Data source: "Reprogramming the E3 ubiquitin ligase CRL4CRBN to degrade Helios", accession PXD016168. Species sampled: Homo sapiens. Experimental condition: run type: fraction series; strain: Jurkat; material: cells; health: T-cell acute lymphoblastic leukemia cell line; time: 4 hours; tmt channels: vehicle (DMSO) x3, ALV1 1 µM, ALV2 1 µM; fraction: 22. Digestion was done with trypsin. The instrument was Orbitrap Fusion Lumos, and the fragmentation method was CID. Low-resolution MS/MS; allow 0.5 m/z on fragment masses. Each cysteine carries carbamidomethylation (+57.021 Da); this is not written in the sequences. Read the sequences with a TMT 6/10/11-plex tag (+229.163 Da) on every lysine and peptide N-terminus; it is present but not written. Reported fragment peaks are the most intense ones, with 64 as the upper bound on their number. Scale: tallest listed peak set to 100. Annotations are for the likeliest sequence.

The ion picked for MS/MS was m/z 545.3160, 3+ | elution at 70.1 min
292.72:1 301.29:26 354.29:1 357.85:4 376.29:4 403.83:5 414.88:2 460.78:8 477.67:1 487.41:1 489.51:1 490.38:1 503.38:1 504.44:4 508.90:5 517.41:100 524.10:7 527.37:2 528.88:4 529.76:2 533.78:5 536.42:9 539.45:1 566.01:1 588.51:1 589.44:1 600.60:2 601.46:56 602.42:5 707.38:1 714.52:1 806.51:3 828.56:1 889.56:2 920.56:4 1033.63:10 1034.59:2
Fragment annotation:
  504.44 y2 +QK
  601.46 y3 +P
  301.29 y3^2
  357.85 y4^2 +L
  828.56 y5 +N
  707.38 b5
  806.51 b6 +V
  403.83 b6^2
  920.56 b7 +N
  460.78 b7^2
  1033.63 b8 +L
  517.41 b8^2
  602.42 y3 isotope
  1034.59 b8 isotope
First choice: SSM(ox)VGVNLPQK (confident)
Theoretical neutral mass: 1632.9275 Da
Error: -0.8 ppm
Intensity explained: 80%
Cleavages seen: 5 of 10
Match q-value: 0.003
Protein match: Phosphoglycerate kinase 1 (PGK1, P00558)
Location: 174-184
Organism: Homo sapiens
Peptide ends: one end was not made by the enzyme
Residues whose order the peaks leave open: S1-G5, Q10-K11